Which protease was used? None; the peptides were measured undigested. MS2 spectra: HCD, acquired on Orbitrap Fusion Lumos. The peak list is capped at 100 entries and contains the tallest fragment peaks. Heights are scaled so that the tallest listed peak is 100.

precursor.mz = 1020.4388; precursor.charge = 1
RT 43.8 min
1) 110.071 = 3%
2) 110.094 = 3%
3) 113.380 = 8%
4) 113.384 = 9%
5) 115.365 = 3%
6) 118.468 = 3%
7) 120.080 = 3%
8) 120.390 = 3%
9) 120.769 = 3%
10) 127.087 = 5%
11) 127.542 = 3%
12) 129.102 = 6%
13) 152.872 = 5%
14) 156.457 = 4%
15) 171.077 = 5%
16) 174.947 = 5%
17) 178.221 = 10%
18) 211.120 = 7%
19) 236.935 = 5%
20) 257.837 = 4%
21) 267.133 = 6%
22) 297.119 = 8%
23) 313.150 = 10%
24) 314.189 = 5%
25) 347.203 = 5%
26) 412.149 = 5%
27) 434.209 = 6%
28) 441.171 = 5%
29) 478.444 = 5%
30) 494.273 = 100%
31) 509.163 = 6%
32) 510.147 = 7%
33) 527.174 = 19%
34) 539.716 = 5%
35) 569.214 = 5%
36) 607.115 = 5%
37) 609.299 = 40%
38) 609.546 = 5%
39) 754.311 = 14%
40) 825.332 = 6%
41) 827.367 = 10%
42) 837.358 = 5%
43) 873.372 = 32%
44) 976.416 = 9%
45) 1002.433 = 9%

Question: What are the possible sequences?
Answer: [Gln->pyro-Glu]-QANDDARTF
Confidence: firm

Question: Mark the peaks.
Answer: 120.080 -> imm F, 267.133 -> y2+, 297.119 -> b3+, 412.149 -> b4+, 494.273 -> y4+, 509.163 -> b5-H2O+, 510.147 -> b5-NH3+, 527.174 -> b5+, 609.299 -> y5+, 754.311 -> b7+, 837.358 -> b8-H2O+, 1002.433 -> p-H2O+

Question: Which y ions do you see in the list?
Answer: y2, y4 and y5.

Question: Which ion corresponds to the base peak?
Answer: m/z 494.273 is assigned as y4+, that is, the last 4 residues (ARTF), charge 1+.

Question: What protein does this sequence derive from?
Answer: Trafficking protein particle complex subunit 5 (TRAPPC5, Q8IUR0), residues 107 to 115.